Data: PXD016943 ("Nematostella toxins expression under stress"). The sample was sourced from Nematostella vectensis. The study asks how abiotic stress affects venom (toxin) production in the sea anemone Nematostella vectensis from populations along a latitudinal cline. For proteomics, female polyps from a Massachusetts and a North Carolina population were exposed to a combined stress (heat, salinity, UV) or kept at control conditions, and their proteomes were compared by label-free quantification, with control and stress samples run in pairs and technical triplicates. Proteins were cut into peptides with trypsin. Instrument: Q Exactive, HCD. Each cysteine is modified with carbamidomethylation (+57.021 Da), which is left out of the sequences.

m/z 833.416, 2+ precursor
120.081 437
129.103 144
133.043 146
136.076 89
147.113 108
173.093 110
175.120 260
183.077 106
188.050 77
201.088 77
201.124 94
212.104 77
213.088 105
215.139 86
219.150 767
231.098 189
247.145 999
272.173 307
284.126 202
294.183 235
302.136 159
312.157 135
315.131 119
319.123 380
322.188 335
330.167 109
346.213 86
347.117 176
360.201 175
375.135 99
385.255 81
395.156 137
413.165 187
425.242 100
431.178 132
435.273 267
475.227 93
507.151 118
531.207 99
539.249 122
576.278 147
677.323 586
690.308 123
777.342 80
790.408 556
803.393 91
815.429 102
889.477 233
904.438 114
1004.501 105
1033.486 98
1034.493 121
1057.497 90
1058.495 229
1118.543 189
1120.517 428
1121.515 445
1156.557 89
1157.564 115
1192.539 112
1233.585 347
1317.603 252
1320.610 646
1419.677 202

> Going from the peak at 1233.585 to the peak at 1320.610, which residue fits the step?
Gap: 87.025 | Match: serine (S) | Residue mass: 87.032

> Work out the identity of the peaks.
175.120 [y(1) +R]; 360.201 [y(3) +NA]; 475.227 [y(4) +D]; 576.278 [y(5) +T]; 677.323 [y(6) +T]; 790.408 [y(7) +I]; 889.477 [y(8) +V]; 1004.501 [y(9) +D]; 1118.543 [y(10) +N]; 1233.585 [y(11) +D]; 1320.610 [y(12) +S]; 1419.677 [y(13) +V]; 247.145 [b(2) +VF]; 346.213 [b(3) +V]; 777.342 [b(7)]; 219.150 [a(2)]; 215.139 [int. IT]; 284.126 [int. VSD-H2O]; 302.136 [int. VSD]; 120.081 [Imm-F]

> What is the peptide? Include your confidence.
#1 VFVSDNDVITTDNAR	firm, 99%

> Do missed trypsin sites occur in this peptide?
There are none.

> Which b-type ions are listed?
b2, b3 and b7.

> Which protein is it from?
Nucleoredoxin (NEMVEDRAFT_v1g184789, A7S2B8), residues 384 to 398.

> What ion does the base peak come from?
The annotation at m/z 247.145 is b(2), which stands for the first 2 residues (VF), charge 1+.